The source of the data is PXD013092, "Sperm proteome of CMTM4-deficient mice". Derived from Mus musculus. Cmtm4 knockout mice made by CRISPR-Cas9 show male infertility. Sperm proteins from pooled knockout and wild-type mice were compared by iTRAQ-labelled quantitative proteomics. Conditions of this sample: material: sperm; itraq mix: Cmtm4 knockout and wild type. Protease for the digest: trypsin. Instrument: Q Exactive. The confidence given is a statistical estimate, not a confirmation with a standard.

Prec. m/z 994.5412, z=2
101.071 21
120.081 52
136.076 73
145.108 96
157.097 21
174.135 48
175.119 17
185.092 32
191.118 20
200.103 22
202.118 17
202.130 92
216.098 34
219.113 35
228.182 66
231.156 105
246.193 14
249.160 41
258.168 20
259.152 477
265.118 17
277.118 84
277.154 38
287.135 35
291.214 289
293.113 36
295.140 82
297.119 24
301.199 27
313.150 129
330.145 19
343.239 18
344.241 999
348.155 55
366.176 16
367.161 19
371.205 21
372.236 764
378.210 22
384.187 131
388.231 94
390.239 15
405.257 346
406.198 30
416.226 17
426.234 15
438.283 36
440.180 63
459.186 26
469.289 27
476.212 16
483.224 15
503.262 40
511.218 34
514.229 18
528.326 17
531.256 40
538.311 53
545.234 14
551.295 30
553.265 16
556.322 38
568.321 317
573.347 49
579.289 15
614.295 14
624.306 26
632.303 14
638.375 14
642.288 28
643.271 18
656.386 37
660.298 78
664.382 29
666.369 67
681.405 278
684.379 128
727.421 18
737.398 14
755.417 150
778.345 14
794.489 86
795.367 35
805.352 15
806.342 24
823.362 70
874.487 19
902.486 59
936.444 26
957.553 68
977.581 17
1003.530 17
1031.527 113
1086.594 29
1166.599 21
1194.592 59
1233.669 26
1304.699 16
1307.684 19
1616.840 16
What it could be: {"(itraq4)-GGLPSQAFEYILYNK(itraq4)": "secure, 99%"}
Modified residues: an iTRAQ 4-plex tag on the N-terminus and an iTRAQ 4-plex tag on K15; Molecular formula: C88[13C]6H142N20[15N]2O25; Bond coverage: 14 of 14; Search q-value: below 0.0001; Protein: Pro-cathepsin H (Ctsh, P49935); Residues: 181-195; Organism: Mus musculus; Precursor neutral mass: 1987.068 Da; Order not fixed by the main ion series: none
Annotation: 291.214 y1; 405.257 y2; 568.321 y3; 681.405 y4; 794.489 y5; 957.553 y6; 1086.594 y7; 1233.669 y8; 1304.699 y9; 1616.840 y12; 202.130 b1; 259.152 b2; 372.236 b3; 469.289 b4; 556.322 b5; 684.379 b6; 755.417 b7; 902.486 b8; 1031.527 b9; 1194.592 b10; 1307.684 b11; 388.231 y2-NH3; 551.295 y3-NH3; 664.382 y4-NH3; 538.311 b5-H2O; 666.369 b6-H2O; 174.135 a1; 231.156 a2; 344.241 a3; 528.326 a5; 656.386 a6; 727.421 a7; 874.487 a8; 1003.530 a9; 1166.599 a10; 157.097 int. PS-CO; 185.092 int. PS; 191.118 int. AF-CO; 200.103 int. QA; 216.098 int. SQ; 219.113 int. AF; 249.160 int. YI-CO; 265.118 int. EY-CO; 277.118 int. FE; 277.154 int. YI; 287.135 int. SQA; 293.113 int. EY; 295.140 int. PSQ-H2O; 313.150 int. PSQ; 330.145 int. AFE-H2O; 348.155 int. AFE; 384.187 int. PSQA; 390.239 int. YIL; 406.198 int. EYI; 426.234 int. LPSQ; 440.180 int. FEY; 476.212 int. QAFE; 511.218 int. AFEY; 531.256 int. PSQAF; 553.265 int. FEYI; 660.298 int. PSQAFE; 101.071 Imm-Q; 120.081 Imm-F; 136.076 Imm-Y; 145.108 intact tag